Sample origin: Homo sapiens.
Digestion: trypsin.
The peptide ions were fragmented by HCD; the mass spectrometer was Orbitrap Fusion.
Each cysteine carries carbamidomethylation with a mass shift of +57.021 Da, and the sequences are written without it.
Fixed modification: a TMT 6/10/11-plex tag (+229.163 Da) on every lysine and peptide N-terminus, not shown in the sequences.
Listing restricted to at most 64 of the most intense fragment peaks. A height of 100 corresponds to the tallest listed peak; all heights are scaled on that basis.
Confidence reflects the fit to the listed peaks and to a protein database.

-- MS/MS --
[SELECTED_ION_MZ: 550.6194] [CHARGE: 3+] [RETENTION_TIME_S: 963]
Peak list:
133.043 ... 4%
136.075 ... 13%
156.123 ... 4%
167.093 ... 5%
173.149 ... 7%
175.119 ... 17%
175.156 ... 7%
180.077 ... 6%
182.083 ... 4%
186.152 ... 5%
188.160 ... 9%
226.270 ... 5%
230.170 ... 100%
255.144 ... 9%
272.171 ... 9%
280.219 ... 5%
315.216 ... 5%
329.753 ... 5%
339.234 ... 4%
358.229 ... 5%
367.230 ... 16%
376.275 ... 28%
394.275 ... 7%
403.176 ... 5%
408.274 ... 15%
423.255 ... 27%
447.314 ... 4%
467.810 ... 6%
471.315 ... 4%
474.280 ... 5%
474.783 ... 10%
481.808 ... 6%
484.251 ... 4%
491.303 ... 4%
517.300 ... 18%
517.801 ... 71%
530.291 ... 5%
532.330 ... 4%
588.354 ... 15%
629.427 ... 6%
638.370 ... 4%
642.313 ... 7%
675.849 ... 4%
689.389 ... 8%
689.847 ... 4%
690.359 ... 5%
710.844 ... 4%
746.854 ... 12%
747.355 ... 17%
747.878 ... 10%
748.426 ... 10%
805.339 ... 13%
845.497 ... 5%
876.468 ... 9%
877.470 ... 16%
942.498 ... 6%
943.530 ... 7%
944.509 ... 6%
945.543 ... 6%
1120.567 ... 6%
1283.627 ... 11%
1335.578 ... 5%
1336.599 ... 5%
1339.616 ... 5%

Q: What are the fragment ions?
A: immonium C(cam) at 133.04, immonium Y at 136.08, y1 at 175.12, tag ion at 230.17, y2-NH3 at 255.14, y2 at 272.17, y3++ at 315.22, a1 at 339.23, b1 at 367.23, b4++ at 403.18, y5++ at 423.26, b2 at 530.29, y3 at 629.43, y8++ at 642.31, b7++ at 689.85, b4 at 805.34, y5 at 845.50, y7 at 1120.57, y8 at 1283.63

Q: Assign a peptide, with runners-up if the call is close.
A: HYCDSEKPR (0.99)

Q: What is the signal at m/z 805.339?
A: For m/z 805.339, the assignment is b4: the first 4 residues (HYCD), charge 1+.

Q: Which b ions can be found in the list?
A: b1, b2, b4 and b7.

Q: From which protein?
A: Testin (TES, Q9UGI8), residues 292 to 300.

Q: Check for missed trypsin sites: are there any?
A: Zero missed sites.